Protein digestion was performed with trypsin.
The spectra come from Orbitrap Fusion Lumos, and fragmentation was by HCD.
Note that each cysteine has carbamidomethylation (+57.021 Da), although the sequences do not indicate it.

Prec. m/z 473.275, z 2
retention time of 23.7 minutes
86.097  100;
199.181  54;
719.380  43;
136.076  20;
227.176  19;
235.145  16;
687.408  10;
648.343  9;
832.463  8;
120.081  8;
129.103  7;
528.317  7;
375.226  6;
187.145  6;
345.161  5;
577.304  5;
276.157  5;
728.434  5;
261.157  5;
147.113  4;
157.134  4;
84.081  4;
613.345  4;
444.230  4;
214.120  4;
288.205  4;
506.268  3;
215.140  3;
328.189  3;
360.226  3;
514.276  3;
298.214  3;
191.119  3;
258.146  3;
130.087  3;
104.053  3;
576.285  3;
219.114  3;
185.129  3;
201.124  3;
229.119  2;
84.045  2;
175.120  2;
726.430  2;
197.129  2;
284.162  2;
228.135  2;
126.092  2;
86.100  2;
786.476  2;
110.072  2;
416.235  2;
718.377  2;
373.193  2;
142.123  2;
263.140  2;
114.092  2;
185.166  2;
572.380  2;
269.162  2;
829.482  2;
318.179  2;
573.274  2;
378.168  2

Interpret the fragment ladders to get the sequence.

A neutral mass of 944.535 Da follows from the precursor at m/z 473.275 with charge 2+.

The y ions, taken from the C-terminus, build up from water plus a proton (19.018):
y1 147.113: +128.095 = K
y2 276.157: +129.044 = E
y3 375.226: +99.069 = V
y4 506.268: +131.042 = M
y5 577.304: +71.036 = A
y6 648.343: +71.039 = A
y7 719.380: +71.037 = A
y8 832.463: +113.083 = L/I
Taking the last y ion from MH+ leaves 113.08 = L/I

Series: b; read from: N-terminus; start: a proton (1.007):
b2 227.176: +226.169 = possibly L/I + L/I
b3 298.214: +71.038 = A

Record: peptide ILAAAMVEK, matched; mass 944.536 Da, calculated. The steps do not tell L from I, so the letters chosen there are not shown by the ladders.

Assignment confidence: firm, 99%
Fragment annotation:
84.045,imm(E-H2O)
84.081,imm(K-NH3)
86.097,imm(L/I)
104.053,imm(M)
129.103,y1-H2O
130.087,y1-NH3
147.113,y1
157.134,LA-CO internal
185.129,LA internal
199.181,a2
201.124,VE-CO internal
214.120,AAA internal
227.176,b2
229.119,VE internal
258.146,y2-H2O
276.157,y2
298.214,b3
345.161,AAAM internal
373.193,AAMV internal
375.226,y3
506.268,y4
577.304,y5
648.343,y6
719.380,y7
832.463,y8